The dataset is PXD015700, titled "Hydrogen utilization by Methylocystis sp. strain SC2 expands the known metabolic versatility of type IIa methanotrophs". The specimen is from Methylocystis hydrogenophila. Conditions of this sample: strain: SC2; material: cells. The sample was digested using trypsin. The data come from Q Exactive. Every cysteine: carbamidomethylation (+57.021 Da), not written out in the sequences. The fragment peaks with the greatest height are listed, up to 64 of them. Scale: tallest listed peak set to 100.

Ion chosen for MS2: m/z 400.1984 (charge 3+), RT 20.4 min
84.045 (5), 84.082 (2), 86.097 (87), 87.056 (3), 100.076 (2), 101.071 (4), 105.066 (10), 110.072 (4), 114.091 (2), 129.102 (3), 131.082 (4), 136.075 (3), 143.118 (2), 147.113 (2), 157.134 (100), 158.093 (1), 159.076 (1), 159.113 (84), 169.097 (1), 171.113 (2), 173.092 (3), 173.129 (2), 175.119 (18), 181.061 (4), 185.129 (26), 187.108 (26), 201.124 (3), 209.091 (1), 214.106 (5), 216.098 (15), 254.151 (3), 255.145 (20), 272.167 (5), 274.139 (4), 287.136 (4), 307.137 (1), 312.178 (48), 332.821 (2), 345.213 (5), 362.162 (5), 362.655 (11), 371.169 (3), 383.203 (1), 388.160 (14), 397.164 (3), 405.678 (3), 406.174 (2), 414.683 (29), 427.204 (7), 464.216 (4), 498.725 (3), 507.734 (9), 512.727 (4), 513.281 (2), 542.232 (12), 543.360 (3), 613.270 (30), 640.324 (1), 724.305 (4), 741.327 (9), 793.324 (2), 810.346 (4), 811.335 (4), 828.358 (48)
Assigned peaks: [(175.119, "y1"), (312.178, "y2"), (427.204, "y3"), (214.106, "y3++"), (542.232, "y4"), (613.270, "y5"), (307.137, "y5++"), (741.327, "y6"), (371.169, "y6++"), (828.358, "y7"), (414.683, "y7++"), (464.216, "y8++"), (507.734, "y9++"), (185.129, "b2"), (158.093, "y1-NH3"), (724.305, "y6-NH3"), (362.162, "y6-H2O++"), (362.655, "y6-NH3++"), (810.346, "y7-H2O"), (811.335, "y7-NH3"), (405.678, "y7-H2O++"), (406.174, "y7-NH3++"), (498.725, "y9-H2O++"), (254.151, "b3-H2O"), (640.324, "b7-NH3"), (157.134, "a2"), (159.113, "int. SV-CO"), (169.097, "int. SV-H2O"), (173.129, "int. LS-CO"), (187.108, "int. SV"), (201.124, "int. LS"), (216.098, "int. SQ"), (274.139, "int. SVS"), (287.136, "int. SQA"), (84.045, "immonium Q-NH3"), (86.097, "immonium L/I"), (101.071, "immonium Q"), (110.072, "immonium H")]
What it could be:
1. ALSVSQADDHR | 0.99
Mods: none
Calculated mass: 1197.5738 Da
Backbone bonds with an ion: 9 of 10
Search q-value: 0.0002
Order taken from the database: A1-L2